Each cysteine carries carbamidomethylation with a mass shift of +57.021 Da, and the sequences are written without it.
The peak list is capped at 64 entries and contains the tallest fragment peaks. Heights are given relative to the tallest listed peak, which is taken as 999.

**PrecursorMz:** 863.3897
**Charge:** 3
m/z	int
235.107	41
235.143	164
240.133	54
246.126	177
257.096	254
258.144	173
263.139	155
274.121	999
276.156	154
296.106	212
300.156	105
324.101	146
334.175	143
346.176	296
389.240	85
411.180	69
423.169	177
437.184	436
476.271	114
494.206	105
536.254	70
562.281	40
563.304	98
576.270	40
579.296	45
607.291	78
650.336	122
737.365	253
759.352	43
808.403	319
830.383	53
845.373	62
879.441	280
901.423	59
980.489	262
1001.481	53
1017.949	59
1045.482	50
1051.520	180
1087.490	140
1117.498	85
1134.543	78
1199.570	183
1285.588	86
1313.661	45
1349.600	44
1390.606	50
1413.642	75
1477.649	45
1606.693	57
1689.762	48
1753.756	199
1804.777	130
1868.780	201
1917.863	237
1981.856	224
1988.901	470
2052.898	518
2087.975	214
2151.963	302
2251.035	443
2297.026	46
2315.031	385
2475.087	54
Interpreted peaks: y2 +EK 276.156, y3 +L 389.240, y4 +S 476.271, y5 +S 563.304, y6 +S 650.336, y7 +S 737.365, y8 +A 808.403, y9 +A 879.441, y10 +T 980.489, y11 +A 1051.520, y13 +E(na)M(ox) 1349.600, y14 +Q 1477.649, y15 +E 1606.693, y16 +F 1753.756, y17 +D 1868.780, y18 +L 1981.856, y19 +A 2052.898, y20 +V 2151.963, y21 +Y 2315.031, y22 +C 2475.087, b2 +LC 274.121, b3 +Y 437.184, b4 +V 536.254, b5 +A 607.291, b11 1390.606, y2-H2O 258.144, y13-CH4SO 1285.588, y14-CH4SO 1413.642, y16-CH4SO 1689.762, y17-CH4SO 1804.777, y18-CH4SO 1917.863, y19-CH4SO 1988.901, y19-H2O^2 1017.949, y20-CH4SO 2087.975, y21-CH4SO 2251.035, y21-H2O 2297.026, a2 246.126, a5 579.296, internal YV-CO 235.143, internal YV 263.139, internal CY-CO 296.106, internal ALD 300.156, internal CY 324.101, internal YVA 334.175, internal CYV 423.169, internal CYVA 494.206
Sequence: LCYVALDFEQEM(ox)ATAASSSSLEK with a sodium ion in place of a proton (+21.982 Da); the site is not settled (prob. 0.90)
Neutral mass: 2587.147 Da

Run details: Sample: Rattus norvegicus. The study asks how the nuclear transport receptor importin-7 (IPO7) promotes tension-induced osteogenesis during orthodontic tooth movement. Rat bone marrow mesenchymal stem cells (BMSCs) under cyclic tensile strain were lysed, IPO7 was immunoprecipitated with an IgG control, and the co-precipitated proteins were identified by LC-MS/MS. Protein cleavage by trypsin. The measurements were made on Q Exactive. These are deconvoluted peaks, so an ion of higher charge, the precursor included, can appear at its 1+ m/z.